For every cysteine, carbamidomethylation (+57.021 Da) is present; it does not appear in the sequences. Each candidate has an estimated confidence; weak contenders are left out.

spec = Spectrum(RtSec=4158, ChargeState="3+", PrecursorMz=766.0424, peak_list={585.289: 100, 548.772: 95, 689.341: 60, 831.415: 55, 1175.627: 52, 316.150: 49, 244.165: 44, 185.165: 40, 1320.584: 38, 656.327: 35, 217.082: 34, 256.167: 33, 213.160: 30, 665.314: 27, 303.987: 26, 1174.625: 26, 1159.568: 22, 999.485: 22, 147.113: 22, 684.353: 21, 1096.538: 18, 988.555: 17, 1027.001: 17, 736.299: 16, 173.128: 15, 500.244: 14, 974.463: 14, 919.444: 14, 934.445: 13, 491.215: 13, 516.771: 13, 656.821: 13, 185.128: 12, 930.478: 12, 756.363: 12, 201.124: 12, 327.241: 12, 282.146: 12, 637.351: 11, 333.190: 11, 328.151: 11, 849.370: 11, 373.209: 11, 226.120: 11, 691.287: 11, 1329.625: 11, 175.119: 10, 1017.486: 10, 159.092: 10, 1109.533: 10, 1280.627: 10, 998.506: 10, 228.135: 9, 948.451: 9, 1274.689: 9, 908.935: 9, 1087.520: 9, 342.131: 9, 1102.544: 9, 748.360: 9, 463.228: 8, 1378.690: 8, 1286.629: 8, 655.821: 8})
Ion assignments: 147.113: y1, 217.082: b2, 244.165: y2, 282.146: PPS internal, 316.150: b3, 328.151: PTE internal, 373.209: y3, 491.215: PTEY internal, 500.244: y9++, 516.771: y10-CH4SO++, 548.772: y10++, 689.341: y13++, 919.444: b8, 934.445: y17++, 999.485: y9, 1096.538: y10, 1280.627: y12
Ranking:
1. SEVLPTEYPPSPPAPDVM[+15.9949]EPK (confident, 99%)
PTMs: oxidation on M18; Elemental formula: C103H158N22O35S; Theoretical neutral mass: 2295.0981 Da; Error: +3.2 ppm; Cleavages seen: 10 of 20; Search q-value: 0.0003; Taxon: Bos taurus

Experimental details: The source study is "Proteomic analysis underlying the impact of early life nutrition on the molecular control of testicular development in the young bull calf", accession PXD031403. Derived from Bos taurus. Conditions of this sample: material: testes parenchyma. The peptides result from digestion with trypsin. Instrument used: Q Exactive. Fragmentation used: HCD.